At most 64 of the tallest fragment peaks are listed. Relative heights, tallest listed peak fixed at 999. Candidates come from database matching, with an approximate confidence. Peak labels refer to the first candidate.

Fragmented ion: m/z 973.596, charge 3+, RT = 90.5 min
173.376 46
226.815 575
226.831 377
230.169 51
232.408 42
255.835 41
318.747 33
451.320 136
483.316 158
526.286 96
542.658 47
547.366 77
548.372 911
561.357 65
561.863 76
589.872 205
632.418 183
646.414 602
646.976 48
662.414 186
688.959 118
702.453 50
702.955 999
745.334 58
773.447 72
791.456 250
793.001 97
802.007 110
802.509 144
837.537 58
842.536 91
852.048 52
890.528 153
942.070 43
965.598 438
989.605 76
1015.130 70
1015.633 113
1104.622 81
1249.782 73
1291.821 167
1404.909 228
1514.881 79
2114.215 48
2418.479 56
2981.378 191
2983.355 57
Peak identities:
* 451.32 = y(1)
* 483.32 = b(3)^2+
* 526.29 = int(PTVLD)
* 548.37 = y(2)
* 561.36 = b(5)^2+
* 561.86 = b(5)^2+ M+1
* 589.87 = b(6)^2+
* 646.41 = b(7)^2+
* 662.41 = y(3)
* 702.96 = b(8)^2+
* 773.45 = y(4)-H2O
* 791.46 = y(4)
* 793.00 = b(10)-H2O^2+
* 802.01 = b(10)^2+
* 802.51 = b(10)^2+ M+1
* 842.54 = b(11)-H2O^2+
* 890.53 = y(5)
* 965.60 = b(13)^2+
* 989.61 = y(6)
* 1015.13 = b(14)^2+
* 1015.63 = b(14)^2+ M+1
* 1104.62 = y(7)
* 1291.82 = b(7)
* 1404.91 = b(8)
* 1514.88 = y(11)
Potential peptides:
  (tmtpro)-LK(tmtpro)DGVGLLPTVLDVVENPK(tmtpro) - 0.99
Theoretical neutral mass: 2917.7674 Da
Bonds covered: 13 of 18
Measured neutral mass: 2917.766 Da
Order taken from the database: L1-D3, G4-V5, P9-T10, V11-L12

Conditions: The peptides result from digestion with trypsin. Which instrument? Orbitrap Fusion Lumos.